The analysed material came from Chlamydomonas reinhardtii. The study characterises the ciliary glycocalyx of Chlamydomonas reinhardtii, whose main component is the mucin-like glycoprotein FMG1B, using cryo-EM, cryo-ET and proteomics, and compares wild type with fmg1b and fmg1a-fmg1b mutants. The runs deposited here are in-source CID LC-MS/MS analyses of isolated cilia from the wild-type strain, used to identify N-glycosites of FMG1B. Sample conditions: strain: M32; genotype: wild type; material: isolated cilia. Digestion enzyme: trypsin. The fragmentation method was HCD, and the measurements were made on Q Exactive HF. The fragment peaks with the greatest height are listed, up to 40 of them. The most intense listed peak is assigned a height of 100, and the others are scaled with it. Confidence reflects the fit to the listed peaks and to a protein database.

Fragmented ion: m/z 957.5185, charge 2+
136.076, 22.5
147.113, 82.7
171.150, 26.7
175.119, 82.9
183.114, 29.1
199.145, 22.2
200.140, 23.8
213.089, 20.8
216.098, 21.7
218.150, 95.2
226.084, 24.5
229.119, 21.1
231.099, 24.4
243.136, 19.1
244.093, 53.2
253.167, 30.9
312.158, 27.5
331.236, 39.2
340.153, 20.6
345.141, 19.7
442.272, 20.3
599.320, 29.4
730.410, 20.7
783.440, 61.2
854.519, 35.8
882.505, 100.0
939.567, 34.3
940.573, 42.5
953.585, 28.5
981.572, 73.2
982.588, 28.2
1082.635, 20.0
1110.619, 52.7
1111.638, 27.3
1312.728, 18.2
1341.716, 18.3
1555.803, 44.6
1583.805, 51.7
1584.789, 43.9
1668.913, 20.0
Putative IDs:
1) IRAEELAVVETENELAK (99%)
Calculated monoisotopic mass: 1913.0106 Da | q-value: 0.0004
Peak assignments:
| m/z | ion |
|---|---|
| 147.11 | y1 |
| 171.15 | internal VV-CO |
| 199.15 | internal VV |
| 200.14 | y2-H2O |
| 213.09 | internal ET-H2O |
| 216.10 | internal EN-CO |
| 218.15 | y2 |
| 226.08 | internal EN-H2O |
| 229.12 | internal VE |
| 231.10 | internal ET |
| 243.14 | internal EL |
| 244.09 | internal EN |
| 253.17 | b2-NH3 |
| 331.24 | y3 |
| 345.14 | internal TEN |
| 442.27 | y4-H2O |
| 599.32 | b5 |
| 783.44 | b7 |
| 882.51 | b8 |
| 953.59 | a9 |
| 981.57 | b9 |
| 1110.62 | b10 |
| 1555.80 | y14-H2O |
| 1583.81 | b14 |